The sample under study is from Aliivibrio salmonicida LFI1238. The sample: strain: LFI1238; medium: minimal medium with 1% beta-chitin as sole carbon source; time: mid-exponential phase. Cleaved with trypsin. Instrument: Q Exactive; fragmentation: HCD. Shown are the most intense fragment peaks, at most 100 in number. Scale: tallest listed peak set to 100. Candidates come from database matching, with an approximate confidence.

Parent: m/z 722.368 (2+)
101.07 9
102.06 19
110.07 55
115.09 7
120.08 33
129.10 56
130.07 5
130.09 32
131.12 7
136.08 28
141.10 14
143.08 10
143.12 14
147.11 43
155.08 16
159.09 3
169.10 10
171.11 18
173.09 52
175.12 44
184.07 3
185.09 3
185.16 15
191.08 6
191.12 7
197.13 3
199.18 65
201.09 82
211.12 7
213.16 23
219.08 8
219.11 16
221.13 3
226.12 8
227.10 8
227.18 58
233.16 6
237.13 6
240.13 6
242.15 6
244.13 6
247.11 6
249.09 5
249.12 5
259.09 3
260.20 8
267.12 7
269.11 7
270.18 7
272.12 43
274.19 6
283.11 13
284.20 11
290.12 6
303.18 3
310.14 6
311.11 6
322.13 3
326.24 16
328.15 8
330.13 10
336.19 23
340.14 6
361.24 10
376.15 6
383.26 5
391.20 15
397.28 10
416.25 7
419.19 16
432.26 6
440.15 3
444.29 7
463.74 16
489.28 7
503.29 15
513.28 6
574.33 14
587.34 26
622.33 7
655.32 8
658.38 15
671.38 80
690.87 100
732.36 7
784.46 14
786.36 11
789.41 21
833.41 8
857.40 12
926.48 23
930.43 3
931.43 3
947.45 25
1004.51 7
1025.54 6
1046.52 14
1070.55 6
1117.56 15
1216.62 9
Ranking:
#1 AEAFVHMAPETLK (prob. 0.99)
Chemical formula: C65H102N16O19S
Share of listed intensity explained: 40%
Bonds covered: 10 of 12
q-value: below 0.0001
From protein: Cyclic pyranopterin monophosphate synthase (moaC, B6EGI3)
Protein positions: 30-42
Taxon: Aliivibrio salmonicida
Neutral mass: 1442.721 Da
Order taken from the database: A1-E2, P9-E10
Identified fragments:
E immonium: 102.06
H immonium: 110.07
F immonium: 120.08
y_1-H2O: 129.10
y_1-NH3: 130.09
y_1: 147.11
a_2: 173.09
b_2: 201.09
a_3: 244.13
y_2: 260.20
b_3: 272.12
int PET-H2O: 310.14
int PET: 328.15
int HMA: 340.14
y_3: 361.24
a_4: 391.20
b_4: 419.19
y_8^2: 463.74
y_9^2: 513.28
y_5: 587.34
y_11^2: 622.33
b_6: 655.32
y_6: 658.38
b_7: 786.36
y_7: 789.41
b_8: 857.40
y_8: 926.48
y_9: 1025.54
Further peaks fit a co-eluting peptide: AEEYGSHDKTFILPAAGTVR (3+), giving y_1 175.12, y_2 274.19, b_3 330.13, y_4 432.26, y_5 503.29, y_6 574.33, y_7 671.38, y_8 784.46